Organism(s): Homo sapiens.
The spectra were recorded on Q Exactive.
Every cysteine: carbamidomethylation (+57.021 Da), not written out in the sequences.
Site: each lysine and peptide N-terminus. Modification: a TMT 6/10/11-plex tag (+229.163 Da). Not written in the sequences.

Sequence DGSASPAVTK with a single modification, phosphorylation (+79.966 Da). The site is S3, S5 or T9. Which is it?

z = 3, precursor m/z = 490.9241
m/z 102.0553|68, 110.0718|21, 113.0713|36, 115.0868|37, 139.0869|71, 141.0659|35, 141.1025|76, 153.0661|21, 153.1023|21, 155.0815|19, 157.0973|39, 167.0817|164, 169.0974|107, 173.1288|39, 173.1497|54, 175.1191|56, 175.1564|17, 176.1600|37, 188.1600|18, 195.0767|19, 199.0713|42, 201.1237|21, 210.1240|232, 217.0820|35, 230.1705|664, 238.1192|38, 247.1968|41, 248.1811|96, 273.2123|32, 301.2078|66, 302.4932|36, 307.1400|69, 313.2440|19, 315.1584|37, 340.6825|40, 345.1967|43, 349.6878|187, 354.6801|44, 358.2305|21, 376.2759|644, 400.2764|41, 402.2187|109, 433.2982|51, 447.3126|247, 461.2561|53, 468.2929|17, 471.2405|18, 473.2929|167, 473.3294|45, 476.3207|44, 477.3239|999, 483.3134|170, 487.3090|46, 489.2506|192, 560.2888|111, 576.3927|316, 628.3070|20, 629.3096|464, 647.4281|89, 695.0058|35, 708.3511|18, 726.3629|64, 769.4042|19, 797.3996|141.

site: S5 | peptide: DGSAS[+79.9663]PAVTK. Supporting ion data: b3+ at 489.2506 and b4+ at 560.2888. Fit: S5, not S3. When tested against y2+ at 477.3239, y3+ at 576.3927 and y4+ at 647.4281, the placement at S5 holds and the placement at T9 does not.

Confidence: almost certain, 99%
Identified fragments: internal PA-CO 141.1025, internal PA 169.0974, internal VT-CO 173.1288, internal VT 201.1237, cleaved tag 230.1705, b1+ 345.1967, y1+ 376.2759, b2+ 402.2187, a3+ 461.2561, b3-H2O+ 471.2405, y2+ 477.3239, b3+ 489.2506, b4+ 560.2888, y3+ 576.3927, b5-H3PO4+ 629.3096, y4+ 647.4281, b6-H3PO4+ 726.3629, b7-H3PO4+ 797.3996